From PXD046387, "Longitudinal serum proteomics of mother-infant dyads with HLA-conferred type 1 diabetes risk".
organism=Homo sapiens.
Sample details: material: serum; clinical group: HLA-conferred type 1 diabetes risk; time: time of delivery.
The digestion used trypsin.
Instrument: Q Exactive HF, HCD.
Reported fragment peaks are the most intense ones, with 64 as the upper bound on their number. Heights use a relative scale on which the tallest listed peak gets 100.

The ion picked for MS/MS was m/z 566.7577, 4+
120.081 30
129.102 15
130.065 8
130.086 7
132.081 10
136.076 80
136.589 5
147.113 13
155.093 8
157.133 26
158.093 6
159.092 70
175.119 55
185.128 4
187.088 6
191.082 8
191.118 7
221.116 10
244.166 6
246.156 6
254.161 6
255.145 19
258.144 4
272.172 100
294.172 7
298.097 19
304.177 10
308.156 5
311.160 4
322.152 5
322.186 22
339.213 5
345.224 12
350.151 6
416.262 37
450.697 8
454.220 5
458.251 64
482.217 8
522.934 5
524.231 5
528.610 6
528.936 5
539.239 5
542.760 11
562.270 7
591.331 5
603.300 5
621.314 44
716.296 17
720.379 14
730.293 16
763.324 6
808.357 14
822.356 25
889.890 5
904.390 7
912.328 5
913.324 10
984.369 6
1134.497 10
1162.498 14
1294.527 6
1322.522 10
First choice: AIHC[Carbamidomethyl]PRPHDFEN[Ammonia-loss]GEYWPR
Estimated probability: 70%
Measured neutral mass: 2263.002 Da
Peak identities: 175.119 [y1], 272.172 [y2], 136.589 [y2^2], 458.251 [y3], 621.314 [y4], 311.160 [y4^2], 904.390 [y7], 185.128 [b2], 322.186 [b3], 482.217 [b4], 542.760 [b9^2], 454.220 [b11^3], 822.356 [b14^2], 158.093 [y1-NH3], 254.161 [y2-H2O], 255.145 [y2-NH3], 221.116 [y3-NH3^2], 603.300 [y4-H2O], 1162.498 [y9-H2O], 304.177 [b3-H2O], 157.133 [a2], 298.097 [int. HC[Carbamidomethyl]], 350.151 [int. YW], 120.081 [imm F], 136.076 [imm Y], 159.092 [imm W]